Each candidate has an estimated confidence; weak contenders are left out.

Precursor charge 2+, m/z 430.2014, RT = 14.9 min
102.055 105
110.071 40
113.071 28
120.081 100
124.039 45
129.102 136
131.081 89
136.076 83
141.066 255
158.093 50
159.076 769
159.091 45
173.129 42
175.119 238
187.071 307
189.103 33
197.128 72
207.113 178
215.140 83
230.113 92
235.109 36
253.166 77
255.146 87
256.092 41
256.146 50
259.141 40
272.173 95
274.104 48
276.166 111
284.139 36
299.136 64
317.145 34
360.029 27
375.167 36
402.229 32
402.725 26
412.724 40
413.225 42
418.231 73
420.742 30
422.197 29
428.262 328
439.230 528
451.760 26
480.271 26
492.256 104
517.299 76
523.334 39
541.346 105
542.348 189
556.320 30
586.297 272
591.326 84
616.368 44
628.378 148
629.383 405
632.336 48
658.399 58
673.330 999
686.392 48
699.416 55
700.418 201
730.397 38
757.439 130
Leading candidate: GESFYTR (confidence 99%)
Mods: none | Elemental formula: C38H54N10O13 | Mass error: +1.2 ppm | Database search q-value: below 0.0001 | Taxon: Akkermansia muciniphila | Precursor neutral mass: 858.388 Da
Annotated peaks: y5 at 673.330; a2 at 159.076; y3 at 439.230; b2 at 187.071; y4 at 586.297; y1 at 175.119; internal-SF-CO at 207.113; y2 at 276.166; E immonium at 102.055; F immonium at 120.081; Y immonium at 136.076; y1-NH3 at 158.093; b3 at 274.104; b3-H2O at 256.092; y2-NH3 at 259.141; internal-SF at 235.109
Likely interfering peptide: TGASLGVPR (2+), giving b3 at 230.113; y2 at 272.173; b4 at 317.145; y4 at 428.262; y5 at 541.346; y6 at 628.378; y7 at 699.416

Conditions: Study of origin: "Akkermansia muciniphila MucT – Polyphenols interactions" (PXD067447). The sample was prepared from Akkermansia muciniphila ATCC BAA-835. The study examines how the gut bacterium Akkermansia muciniphila MucT adapts at the proteome level to dietary proanthocyanidins, with attention to iron acquisition and xenosiderophore uptake. Cultures were grown in basal medium with cranberry PACs, grape skin PACs, urolithin A or a vehicle control, in triplicate, and harvested after 12 and 21 hours. Sample details: strain: MucT (ATCC BAA-835); material: cells; medium: basal medium; treatment: vehicle control; time: 12 h. The enzyme used for digestion was trypsin. MS/MS on Orbitrap Exploris 480, fragmentation by HCD.